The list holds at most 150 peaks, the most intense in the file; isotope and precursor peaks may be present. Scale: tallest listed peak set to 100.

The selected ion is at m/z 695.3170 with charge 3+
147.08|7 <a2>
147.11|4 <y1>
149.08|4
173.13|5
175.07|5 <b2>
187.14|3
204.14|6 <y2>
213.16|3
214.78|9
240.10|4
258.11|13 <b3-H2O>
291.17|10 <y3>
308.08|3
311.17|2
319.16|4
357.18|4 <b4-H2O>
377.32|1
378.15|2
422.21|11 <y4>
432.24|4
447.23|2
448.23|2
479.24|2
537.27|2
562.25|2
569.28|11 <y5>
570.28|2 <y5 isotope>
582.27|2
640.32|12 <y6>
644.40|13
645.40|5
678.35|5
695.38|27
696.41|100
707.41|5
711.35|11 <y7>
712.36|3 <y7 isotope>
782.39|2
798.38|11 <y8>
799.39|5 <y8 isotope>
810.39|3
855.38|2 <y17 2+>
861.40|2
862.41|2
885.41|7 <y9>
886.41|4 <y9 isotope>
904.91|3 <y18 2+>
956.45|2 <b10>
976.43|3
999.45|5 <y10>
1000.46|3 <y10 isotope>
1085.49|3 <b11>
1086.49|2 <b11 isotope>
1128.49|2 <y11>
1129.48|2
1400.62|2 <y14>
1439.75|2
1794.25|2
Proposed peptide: SSTVATHGSQENSSAAFMSGK
Confidence in the match: secure
Calculated mass: 2082.9276 Da
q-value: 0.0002
Source protein: Uncharacterized protein (PF3D7_1036900, A0A143ZYL5)
Protein's organism: Plasmodium falciparum
Neutral mass: 2082.929 Da
Residues whose order the peaks leave open: A5-H7, G8-Q10

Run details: Source species: Plasmodium falciparum 3D7. Digest: trypsin. Run on Q Exactive HF-X, fragmented with HCD.